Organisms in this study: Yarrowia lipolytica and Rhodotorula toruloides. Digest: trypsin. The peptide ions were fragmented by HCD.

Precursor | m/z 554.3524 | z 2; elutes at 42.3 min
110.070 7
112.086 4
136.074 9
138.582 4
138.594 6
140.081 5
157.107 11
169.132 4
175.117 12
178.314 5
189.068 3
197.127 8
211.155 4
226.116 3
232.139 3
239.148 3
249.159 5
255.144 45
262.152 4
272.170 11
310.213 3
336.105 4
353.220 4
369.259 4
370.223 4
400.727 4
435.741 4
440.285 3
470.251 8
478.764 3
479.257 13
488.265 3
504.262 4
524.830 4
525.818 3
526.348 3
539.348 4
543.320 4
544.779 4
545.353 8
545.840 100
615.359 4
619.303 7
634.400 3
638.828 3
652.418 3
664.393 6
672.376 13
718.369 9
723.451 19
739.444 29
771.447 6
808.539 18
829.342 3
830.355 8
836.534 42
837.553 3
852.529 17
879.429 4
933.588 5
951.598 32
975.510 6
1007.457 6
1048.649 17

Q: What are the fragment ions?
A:
175.117 → y1 +R
272.170 → y2 +P
543.320 → y5 +SAI
739.444 → y7 +PV
370.223 → y7++
852.529 → y8 +I
951.598 → y9 +V
369.259 → b3 +RVI
652.418 → b6 +PVS
723.451 → b7 +A
836.534 → b8 +I
933.588 → b9 +P
157.107 → y1-H2O
255.144 → y2-NH3
239.148 → b2-NH3
634.400 → b6-H2O
353.220 → b7-H2O++
808.539 → a8
545.353 → parent-H2O++
545.840 → parent-NH3++
169.132 → internal PV-CO
197.127 → internal PV
310.213 → internal VIP
112.086 → Imm-R-NH3

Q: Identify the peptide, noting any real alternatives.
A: RVIPVSAIPR
Certainty: 99%

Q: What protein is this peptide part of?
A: BY PROTMAP: gi|342319468|gb|EGU11416.1| Anaphase promoting complex subunit 1 [Rhodotorula glutinis ATCC 204091] (FGENESH: predicted gene_13.71, A0A0K3CPK3, Rhodotorula toruloides), residues 10 to 19 (other genes whose proteins hold it: 3).

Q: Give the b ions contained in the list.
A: b3, b6, b7, b8 and b9.

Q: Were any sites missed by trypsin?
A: 1 (after R1).